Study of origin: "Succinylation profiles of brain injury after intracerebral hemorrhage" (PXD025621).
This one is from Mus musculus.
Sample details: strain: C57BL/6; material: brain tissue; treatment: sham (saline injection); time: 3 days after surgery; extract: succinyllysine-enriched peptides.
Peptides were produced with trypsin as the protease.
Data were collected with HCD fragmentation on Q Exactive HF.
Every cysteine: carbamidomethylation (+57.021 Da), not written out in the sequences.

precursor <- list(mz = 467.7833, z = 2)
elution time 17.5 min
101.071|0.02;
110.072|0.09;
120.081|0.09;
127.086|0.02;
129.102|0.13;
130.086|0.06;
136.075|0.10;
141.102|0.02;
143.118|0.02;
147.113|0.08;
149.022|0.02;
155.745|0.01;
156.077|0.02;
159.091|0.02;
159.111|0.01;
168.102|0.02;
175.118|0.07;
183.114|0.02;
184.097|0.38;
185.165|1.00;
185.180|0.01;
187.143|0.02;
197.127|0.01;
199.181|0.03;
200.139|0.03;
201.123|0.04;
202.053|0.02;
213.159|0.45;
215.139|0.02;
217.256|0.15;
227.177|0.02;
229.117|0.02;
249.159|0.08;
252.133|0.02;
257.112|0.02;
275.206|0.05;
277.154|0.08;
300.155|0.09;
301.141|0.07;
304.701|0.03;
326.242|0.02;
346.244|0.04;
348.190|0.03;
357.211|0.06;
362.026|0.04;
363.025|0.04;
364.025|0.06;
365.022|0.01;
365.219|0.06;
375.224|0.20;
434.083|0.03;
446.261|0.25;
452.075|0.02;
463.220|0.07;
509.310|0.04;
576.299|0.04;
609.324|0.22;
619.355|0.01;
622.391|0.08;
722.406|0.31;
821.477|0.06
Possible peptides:
1) IVLYAK[Succinyl]K (0.99)
Mods: succinylation on K6; Calculated monoisotopic mass: 933.5535 Da; Precursor error: -1.6 ppm; Bonds covered: 6 of 6; Precursor neutral mass: 933.552 Da
Assignments: 129.102: y1-H2O; 130.086: y1-NH3; 136.075: imm Y; 147.113: y1; 185.165: a2; 213.159: b2; 249.159: int(LY-CO); 277.154: int(LY); 300.155: int(AK[Succinyl]); 326.242: b3; 348.190: int(LYA); 357.211: y2-H2O; 375.224: y2; 446.261: y3; 463.220: int(YAK[Succinyl]); 576.299: int(LYAK[Succinyl]); 609.324: y4; 722.406: y5; 821.477: y6